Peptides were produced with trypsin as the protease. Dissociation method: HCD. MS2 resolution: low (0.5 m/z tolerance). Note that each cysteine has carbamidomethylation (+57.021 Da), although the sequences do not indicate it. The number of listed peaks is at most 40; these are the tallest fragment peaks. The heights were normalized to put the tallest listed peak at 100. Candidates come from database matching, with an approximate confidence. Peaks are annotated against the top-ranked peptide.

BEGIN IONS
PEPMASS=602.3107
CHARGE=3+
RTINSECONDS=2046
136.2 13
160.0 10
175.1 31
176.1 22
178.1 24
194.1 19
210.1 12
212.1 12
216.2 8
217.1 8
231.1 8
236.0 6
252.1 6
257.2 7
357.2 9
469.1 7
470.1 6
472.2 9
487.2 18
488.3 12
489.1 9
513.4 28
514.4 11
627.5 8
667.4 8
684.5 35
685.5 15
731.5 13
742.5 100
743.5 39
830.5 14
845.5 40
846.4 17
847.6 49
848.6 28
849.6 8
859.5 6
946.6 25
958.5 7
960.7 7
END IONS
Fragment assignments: 175.1 [y1+]; 513.4 [y4+]; 257.2 [y4++]; 627.5 [y5+]; 684.5 [y6+]; 847.6 [y7+]; 960.7 [y8+]; 357.2 [b3+]; 472.2 [b4+]; 845.5 [b8+]; 958.5 [b9+]; 136.2 [imm(Y)]; 514.4 [y4+ isotope]; 685.5 [y6+ isotope]; 846.4 [b8+ isotope]; 848.6 [y7+ isotope]
First choice: KEVDSGNDIYGNPIKR, probability 0.99
Modifications: none
Molecular formula: C77H125N23O27
Precursor error: -0.7 ppm
Intensity explained: 44%
Bond coverage: 8 of 15
Observed mass: 1803.910 Da